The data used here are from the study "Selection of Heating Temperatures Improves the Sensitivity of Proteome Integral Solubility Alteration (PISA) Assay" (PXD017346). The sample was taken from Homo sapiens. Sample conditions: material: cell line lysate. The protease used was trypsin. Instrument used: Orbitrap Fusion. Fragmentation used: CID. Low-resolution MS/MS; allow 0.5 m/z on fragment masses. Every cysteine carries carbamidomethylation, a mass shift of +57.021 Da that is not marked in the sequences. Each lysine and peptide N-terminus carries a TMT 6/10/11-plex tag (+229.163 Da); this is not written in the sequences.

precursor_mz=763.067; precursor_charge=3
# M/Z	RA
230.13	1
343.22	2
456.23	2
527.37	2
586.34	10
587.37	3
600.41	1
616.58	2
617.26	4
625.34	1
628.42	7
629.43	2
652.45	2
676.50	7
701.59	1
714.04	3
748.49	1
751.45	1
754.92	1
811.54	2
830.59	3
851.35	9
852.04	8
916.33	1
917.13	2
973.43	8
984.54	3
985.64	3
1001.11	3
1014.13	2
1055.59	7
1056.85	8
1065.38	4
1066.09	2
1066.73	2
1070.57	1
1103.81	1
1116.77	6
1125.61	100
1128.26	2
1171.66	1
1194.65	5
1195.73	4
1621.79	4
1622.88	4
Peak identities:
y5	586.34
b14++	851.35
b18++	1056.85
y18++	973.43
b4	628.42
y10	1055.59
b9++	617.26
y15++	830.59
y9	984.54
y5 isotope	587.37
b10++	652.45
b3	527.37
b1	343.22
b4 isotope	629.43
Proposed sequence: ILATPPQEDAPSVDIANIR with a calcium ion in place of two protons (+37.947 Da) (unlocalised), uncertain, 40% or none of these, uncertain, 60%
Observed mass: 2286.179 Da